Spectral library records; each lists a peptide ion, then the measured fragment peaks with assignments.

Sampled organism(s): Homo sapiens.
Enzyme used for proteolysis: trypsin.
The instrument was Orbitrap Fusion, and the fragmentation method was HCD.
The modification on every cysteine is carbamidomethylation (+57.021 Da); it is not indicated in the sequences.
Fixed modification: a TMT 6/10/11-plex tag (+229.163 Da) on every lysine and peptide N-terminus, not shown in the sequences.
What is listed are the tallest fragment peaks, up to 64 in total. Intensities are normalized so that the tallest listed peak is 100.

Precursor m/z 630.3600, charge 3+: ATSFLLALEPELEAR
120.080 = 24 (F immonium)
136.075 = 4
157.133 = 12 (int(LA-28))
158.092 = 4 (y1-17)
175.118 = 20 (y1)
181.096 = 2
185.128 = 9 (int(LA))
197.128 = 3
199.107 = 7 (int(EP-28))
209.092 = 3 (int(EP-18))
215.138 = 5 (int(LE-28))
226.277 = 3
227.102 = 14 (int(EP))
229.127 = 4 (y2-17)
230.170 = 22 (intact tag)
243.134 = 7 (int(LE))
246.155 = 21 (y2)
248.180 = 5
273.213 = 2 (a1)
287.191 = 5
301.205 = 4 (b1)
314.171 = 2 (int(ALE))
329.236 = 2
338.133 = 4
340.190 = 5
357.691 = 7 (y6^2)
358.266 = 5
375.223 = 5
376.275 = 12
386.259 = 6
402.254 = 4 (b2)
403.289 = 2
429.304 = 4
431.765 = 3
442.320 = 2
469.227 = 5 (int(LEPE))
471.270 = 4 (b3-18)
488.282 = 16 (y4)
489.283 = 18 (b3)
489.361 = 4
501.285 = 100
597.823 = 2
602.333 = 43
608.360 = 11 (a4)
617.319 = 10 (y5)
618.335 = 7
634.335 = 3
635.352 = 4
636.353 = 62 (b4)
697.350 = 5 (y6-17)
700.378 = 3
714.376 = 71 (y6)
721.442 = 7 (a5)
722.456 = 2
747.423 = 4
748.436 = 5
749.438 = 84 (b5)
825.409 = 6 (y7-18)
843.418 = 16 (y7)
862.521 = 22 (b6)
933.557 = 18 (b7)
956.503 = 13 (y8)
1027.540 = 11 (y9)
1140.622 = 3 (y10)
Conf.: very strong

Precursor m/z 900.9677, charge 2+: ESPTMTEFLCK
120.080 = 7 (F immonium)
136.075 = 3
138.054 = 3
159.092 = 3
171.112 = 3 (int(PT-28))
173.149 = 8
175.118 = 6
175.156 = 5
186.153 = 3
188.160 = 8
199.108 = 3 (int(PT))
226.270 = 8
229.166 = 3
230.170 = 100 (intact tag)
248.181 = 9
331.217 = 25 (a1)
359.211 = 47 (b1)
376.275 = 31 (y1)
418.250 = 18 (a2)
446.244 = 34 (b2)
489.358 = 4
536.305 = 32 (y2)
616.352 = 5 (a4)
631.325 = 3
644.342 = 14 (b4)
649.391 = 17 (y3)
650.384 = 3
701.435 = 4
707.308 = 3 (int(PTMTEF))
747.389 = 8 (a5)
775.385 = 12 (b5)
796.459 = 21 (y4)
832.410 = 3
848.439 = 4 (a6)
858.418 = 3 (b6-18)
876.440 = 9 (b6)
878.953 = 3
891.971 = 6
925.497 = 13 (y5)
926.512 = 3
977.470 = 5
987.470 = 4 (b7-18)
1005.476 = 26 (b7)
1026.546 = 16 (y6)
1124.547 = 6 (a8)
1152.544 = 19 (b8)
1157.566 = 8
1158.594 = 4
1237.648 = 3
1258.636 = 7 (y8)
1265.624 = 11 (b9)
1334.621 = 3
1355.686 = 21 (y9)
1425.667 = 6 (b10)
1442.716 = 15 (y10)
1443.694 = 9
1553.761 = 3
1571.750 = 6
1625.795 = 5
1627.814 = 3
1642.823 = 10
1643.797 = 29
1646.805 = 17
1647.763 = 5
Conf.: very strong

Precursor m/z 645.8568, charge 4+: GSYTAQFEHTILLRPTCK
120.081 = 91 (F immonium)
136.076 = 40 (Y immonium)
175.119 = 20
221.104 = 13 (int(HT-18))
226.249 = 10
226.280 = 31
230.170 = 89 (intact tag)
239.114 = 16 (int(HT))
248.182 = 11
267.110 = 11 (int(EH))
310.666 = 19 (y3-17^2)
343.256 = 9
346.181 = 23
362.260 = 12
374.222 = 18 (b2)
376.275 = 48 (y1)
440.806 = 9
483.958 = 12
484.292 = 13
502.302 = 11 (y6^2)
509.296 = 11 (a3)
536.303 = 19 (y2)
537.288 = 37 (b3)
558.839 = 24 (y7^2)
610.343 = 12
613.850 = 17
615.381 = 57 (y8^2)
620.325 = 28 (b4-18)
624.335 = 13
629.309 = 9
637.356 = 14 (y3)
638.333 = 70 (b4)
643.366 = 10
647.891 = 19
657.396 = 9 (y9-17^2)
665.906 = 90 (y9^2)
671.394 = 10
681.379 = 14 (a5)
709.368 = 57 (b5)
719.429 = 9
725.433 = 14 (y10-18^2)
726.408 = 12
734.426 = 100 (y10^2)
734.937 = 32
735.416 = 23
789.953 = 10 (y11-18^2)
790.450 = 12 (y11-17^2)
798.962 = 30 (y11^2)
800.442 = 11
809.436 = 11 (a6)
815.488 = 10
837.428 = 70 (b6)
872.496 = 18 (y12^2)
873.484 = 21 (y5-17)
891.018 = 11
928.557 = 10
984.507 = 20 (b7)
1113.539 = 25 (b8)
1132.664 = 13
1135.686 = 15
1149.725 = 19
1173.679 = 9
1310.740 = 10
1313.769 = 10 (y9-17)
Conf.: very strong

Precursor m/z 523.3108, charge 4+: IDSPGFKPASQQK
120.081 = 44 (F immonium)
133.043 = 3
141.101 = 12 (int(PA-28))
158.092 = 5
169.097 = 14 (int(PA))
175.119 = 14
216.098 = 4 (int(SQ))
226.259 = 13
226.289 = 4
230.170 = 100 (intact tag)
238.120 = 3 (int(PAS-18))
244.158 = 6 (y2-17^2)
248.180 = 5
256.130 = 5 (int(PAS))
299.672 = 3
301.208 = 5
307.692 = 7
313.244 = 5
315.259 = 5 (a1)
325.151 = 9
330.209 = 6
330.271 = 6
335.149 = 4
343.256 = 8 (b1)
358.232 = 3
376.276 = 43 (y1)
386.259 = 8
400.272 = 6
444.259 = 5 (y6^2)
458.280 = 25 (b2)
472.337 = 8
487.307 = 10 (y2-17)
494.324 = 3
496.793 = 5
504.334 = 31 (y2)
517.315 = 7 (a3)
527.302 = 4 (b3-18)
545.313 = 34 (b3)
562.352 = 8 (int(GFK))
578.311 = 5
585.387 = 9
588.363 = 33
602.359 = 51 (b7^2)
607.331 = 5
615.368 = 10 (y3-17)
617.861 = 3
622.888 = 5 (y7^2)
632.406 = 6
672.402 = 7
686.407 = 9 (b9^2)
699.387 = 23 (b5)
706.857 = 5
706.983 = 3
707.352 = 12
707.875 = 8
715.927 = 4 (y9-18^2)
719.422 = 10 (y4)
720.918 = 7 (b10-18^2)
730.433 = 4
818.465 = 5 (a6)
846.459 = 7 (b6)
863.484 = 7
887.516 = 7 (y6)
889.533 = 4
Conf.: very strong